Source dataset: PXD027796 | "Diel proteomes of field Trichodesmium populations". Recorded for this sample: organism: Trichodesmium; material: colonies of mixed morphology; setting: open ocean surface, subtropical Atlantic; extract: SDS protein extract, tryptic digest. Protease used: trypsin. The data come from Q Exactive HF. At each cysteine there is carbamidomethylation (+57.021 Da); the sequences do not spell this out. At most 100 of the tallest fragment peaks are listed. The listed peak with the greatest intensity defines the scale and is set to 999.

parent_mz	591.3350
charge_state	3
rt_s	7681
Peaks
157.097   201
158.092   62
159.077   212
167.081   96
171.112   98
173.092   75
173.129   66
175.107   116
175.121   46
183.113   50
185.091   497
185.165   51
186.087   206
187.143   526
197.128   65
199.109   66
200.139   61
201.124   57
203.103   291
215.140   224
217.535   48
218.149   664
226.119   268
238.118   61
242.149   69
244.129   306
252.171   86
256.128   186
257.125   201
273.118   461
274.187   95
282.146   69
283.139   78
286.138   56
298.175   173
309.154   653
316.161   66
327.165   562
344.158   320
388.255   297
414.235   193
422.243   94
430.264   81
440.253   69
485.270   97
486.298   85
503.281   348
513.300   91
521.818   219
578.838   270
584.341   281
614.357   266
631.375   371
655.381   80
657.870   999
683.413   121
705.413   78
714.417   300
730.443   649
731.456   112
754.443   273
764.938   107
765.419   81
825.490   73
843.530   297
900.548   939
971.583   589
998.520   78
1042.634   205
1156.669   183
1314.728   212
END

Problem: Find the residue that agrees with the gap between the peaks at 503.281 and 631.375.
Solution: The two peaks differ by 128.094; this matches lysine (K), residue mass 128.095.

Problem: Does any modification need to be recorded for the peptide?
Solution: No, none to report.

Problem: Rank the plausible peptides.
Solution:
* AATTISANAAGIVKDAVAK, probability 0.99

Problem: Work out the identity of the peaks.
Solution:
218.149  y2
388.255  y4
503.281  y5
631.375  y6
730.443  y7
843.530  y8
900.548  y9
971.583  y10
486.298  y10^2
1042.634  y11
521.818  y11^2
1156.669  y12
578.838  y12^2
614.357  y13^2
1314.728  y14
657.870  y14^2
714.417  y15^2
764.938  y16^2
244.129  b3
200.139  y2-H2O
201.124  y2-NH3
485.270  y5-H2O
513.300  y11-NH3^2
705.413  y15-H2O^2
226.119  b3-H2O
327.165  b4-H2O
440.253  b5-H2O
158.092  int(AN-CO)
159.077  int(SA)
171.112  int(GI)
173.092  int(AT)
175.107  int(TT-CO)
185.091  int(TT-H2O)
186.087  int(AN)
187.143  int(TI-CO)
197.128  int(TI-H2O)
203.103  int(TT)
215.140  int(TI)
242.149  int(AGI)
257.125  int(ANA)
273.118  int(SAN)
286.138  int(DAV)
344.158  int(SANA)
414.235  int(VKDA)

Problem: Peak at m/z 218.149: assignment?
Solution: The signal at m/z 218.149 corresponds to y2, namely the last 2 residues (AK), charge 1+.

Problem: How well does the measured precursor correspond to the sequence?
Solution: The deviation from the calculated m/z of 591.3353 is -0.4 ppm.